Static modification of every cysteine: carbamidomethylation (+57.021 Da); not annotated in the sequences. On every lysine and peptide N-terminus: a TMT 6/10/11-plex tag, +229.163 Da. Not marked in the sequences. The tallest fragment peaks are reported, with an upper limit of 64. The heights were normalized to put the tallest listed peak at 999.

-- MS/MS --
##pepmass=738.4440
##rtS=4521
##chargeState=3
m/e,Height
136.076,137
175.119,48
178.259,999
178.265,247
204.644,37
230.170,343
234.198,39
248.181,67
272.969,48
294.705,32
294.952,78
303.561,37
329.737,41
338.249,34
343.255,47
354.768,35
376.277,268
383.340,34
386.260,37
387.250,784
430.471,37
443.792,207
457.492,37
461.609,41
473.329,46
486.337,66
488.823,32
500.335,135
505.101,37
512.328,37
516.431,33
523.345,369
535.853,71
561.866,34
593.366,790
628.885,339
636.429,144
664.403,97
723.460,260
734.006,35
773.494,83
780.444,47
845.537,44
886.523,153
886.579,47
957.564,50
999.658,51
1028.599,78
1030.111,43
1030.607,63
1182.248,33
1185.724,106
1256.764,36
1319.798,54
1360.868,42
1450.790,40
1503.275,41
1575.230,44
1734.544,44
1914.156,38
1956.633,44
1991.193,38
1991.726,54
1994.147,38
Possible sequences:
- KADIIADAAYSIFK (99%)
Elemental formula: C95[13C]12H172N19[15N]3O27 | Calculated monoisotopic mass: 2212.3076 Da | Matched intensity: 61% | Cleavages seen: 12 of 13 | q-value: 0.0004
Marked peaks: y1 at 376.277 | y2 at 523.345 | y3 at 636.429 | y4 at 723.460 | y5 at 886.523 | y6 at 957.564 | y7 at 1028.599 | b2²⁺ at 329.737 | b3 at 773.494 | b3²⁺ at 387.250 | b4 at 886.579 | b4²⁺ at 443.792 | b5 at 999.658 | b5²⁺ at 500.335 | b6²⁺ at 535.853 | b7 at 1185.724 | b7²⁺ at 593.366 | b8 at 1256.764 | b8²⁺ at 628.885 | b9²⁺ at 664.403 | b11-H2O²⁺ at 780.444 | imm(Y) at 136.076 | intact tag at 230.170

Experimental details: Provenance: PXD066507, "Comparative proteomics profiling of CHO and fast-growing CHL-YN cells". Sample origin: Cricetulus griseus. Sample details: tmt channels: CHO-K1-IgG cells, CHL-YN-IgG cells, lung tissue (triplicates); fraction: 23. enzyme=trypsin. Fragmentation: HCD; instrument: Orbitrap Fusion Lumos.